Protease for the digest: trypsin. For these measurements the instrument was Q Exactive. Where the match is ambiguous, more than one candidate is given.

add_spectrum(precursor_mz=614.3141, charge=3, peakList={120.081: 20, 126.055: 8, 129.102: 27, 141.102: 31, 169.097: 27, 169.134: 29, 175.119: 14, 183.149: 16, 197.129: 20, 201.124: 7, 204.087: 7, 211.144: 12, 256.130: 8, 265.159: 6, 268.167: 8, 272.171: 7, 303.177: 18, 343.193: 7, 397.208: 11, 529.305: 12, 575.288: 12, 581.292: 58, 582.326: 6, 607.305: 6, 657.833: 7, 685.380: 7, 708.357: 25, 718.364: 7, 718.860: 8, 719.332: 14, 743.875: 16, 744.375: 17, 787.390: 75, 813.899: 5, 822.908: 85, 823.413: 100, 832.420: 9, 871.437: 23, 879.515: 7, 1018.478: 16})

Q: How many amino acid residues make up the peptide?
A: Number of residues: 16.

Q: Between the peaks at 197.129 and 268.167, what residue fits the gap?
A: The spacing of 71.038 matches alanine (A), whose residue mass is 71.037.

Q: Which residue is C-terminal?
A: R = arginine.

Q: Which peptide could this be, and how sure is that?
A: VPASATTWLNDRPEQR, firm, 99%

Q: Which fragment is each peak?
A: 141.102 [int(PA-CO)]; 169.097 [int(PA)]; 169.134 [a2]; 175.119 [y1]; 197.129 [b2]; 256.130 [int(PAS)]; 268.167 [b3]; 303.177 [y2]; 343.193 [y5²⁺]; 581.292 [y15³⁺]; 607.305 [y9²⁺]; 657.833 [y10²⁺]; 685.380 [y5]; 708.357 [y11²⁺]; 743.875 [y12²⁺]; 744.375 [y12²⁺ 13C]; 787.390 [y13²⁺]; 813.899 [y14-H2O²⁺]; 822.908 [y14²⁺]; 823.413 [y14²⁺ 13C]; 871.437 [y15²⁺]